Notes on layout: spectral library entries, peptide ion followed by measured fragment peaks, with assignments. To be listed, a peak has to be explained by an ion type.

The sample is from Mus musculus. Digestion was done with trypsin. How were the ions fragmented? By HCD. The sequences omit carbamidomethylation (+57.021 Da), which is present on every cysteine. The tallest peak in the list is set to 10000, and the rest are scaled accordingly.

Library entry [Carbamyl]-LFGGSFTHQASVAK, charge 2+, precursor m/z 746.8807
120.081 10000 imm. F
129.102 9141 a1
1189.596 6973 y12
668.835 4851 y13^2+
157.097 4631 b1
147.113 3972 y1
841.456 3911 y8
218.150 3867 y2
740.405 3689 y7
595.302 3044 y12^2+
988.522 2812 y9
304.165 2349 b2
1132.575 2195 y11
110.072 2095 imm. H
603.348 1918 y6
130.086 1832 y1-NH3
475.288 1775 y5
361.186 1572 b3
1336.662 1418 y13
1075.551 1109 y10
1171.590 1086 y12-H2O
205.097 1019 internal-FG
404.250 1017 y4
566.792 1001 y11^2+
538.282 955 y10^2+
349.151 851 internal-FGGS
200.140 579 y2-H2O
418.209 575 b4
How sure: 90%